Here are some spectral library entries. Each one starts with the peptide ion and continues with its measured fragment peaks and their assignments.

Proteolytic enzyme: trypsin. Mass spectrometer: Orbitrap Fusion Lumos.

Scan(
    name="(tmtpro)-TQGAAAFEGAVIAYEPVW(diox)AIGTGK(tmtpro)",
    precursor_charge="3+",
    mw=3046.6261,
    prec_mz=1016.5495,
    MZ=np.array([120.080,136.075,169.133,226.814,226.830,277.117,284.197,290.113,293.113,305.215,331.692,334.139,348.154,367.211,402.729,405.175,415.196,451.319,458.236,476.214,476.263,486.233,508.339,534.319,540.784,569.295,599.315,604.813,609.388,632.861,654.346,662.378,665.404,666.408,710.891,711.392,733.414,761.481,779.492,804.451,850.532,951.519,1051.573,1068.599,1080.563,1137.581,1167.662,1181.625,1190.615,1208.619,1246.700,1264.717,1307.687,1375.745,1393.766,1420.773,1491.807,1556.821,1627.867,1783.908,2947.962,2978.952,2981.289,2982.011]),
    relInt=np.array([11,4,5,39,35,10,4,4,4,4,9,28,3,32,68,8,19,13,5,6,46,20,31,5,37,100,7,56,24,5,21,21,6,89,4,5,38,3,20,83,10,22,5,8,14,9,3,3,3,28,3,52,26,3,7,12,7,9,5,6,3,4,5,7]),
    assignment=["immonium F","immonium Y","","","","int. FE","int. AVI","int. W(diox)A","int. YE","whole tag","","int. FEG","int. AFE","","","int. AFEG","int. PVW(diox)","y1","","","","int. PVW(diox)A","y2","b2","","","int. PVW(diox)AI","","y3","y9++","","b4","","y4","","","b5","y5-H2O","y5","b6","y6","b7","y7-NH3","y7","b8","b9","y8","","b10-H2O","b10","y9-H2O","y9","b11","y10-H2O","y10","b12","b13","y11","y12","b15","","","",""]
)
Certainty: 90%

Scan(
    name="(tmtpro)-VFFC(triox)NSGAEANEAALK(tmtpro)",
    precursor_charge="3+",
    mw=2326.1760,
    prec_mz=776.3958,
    MZ=np.array([201.087,216.098,226.083,226.822,227.103,232.177,244.092,272.124,297.119,298.103,305.214,315.129,327.332,341.144,369.139,376.288,378.094,386.167,388.287,403.280,404.282,426.162,434.257,448.732,450.316,451.319,482.133,516.742,525.747,545.252,551.350,554.258,564.403,589.775,635.441,662.361,663.368,664.437,670.425,697.419,698.418,706.477,741.461,749.752,750.914,767.441,807.452,817.512,835.519,849.413,857.501,881.480,893.465,949.563,963.462,1050.485,1089.501,1994.332,2340.618]),
    relInt=np.array([6,2,3,47,2,4,9,3,5,5,9,14,2,3,3,7,2,4,7,5,100,3,3,2,4,85,3,25,7,26,47,6,65,7,52,6,7,6,6,4,53,36,30,3,6,15,3,3,8,4,3,12,3,7,6,7,5,3,3]),
    assignment=["int. AE","int. SGA","int. NE-H2O","","","","int. NE","int. AEA","int. EAN-H2O","","whole tag","int. EAN","","","","a1","","int. AEAN","","","b1","","","","","y1","","","","","b2","","y2","","y3","","","","a3","","b3","y4","","","","","","y5-H2O","y5","b4","","","","y6","b5","b6","b7-H2O","",""]
)
Certainty: 90%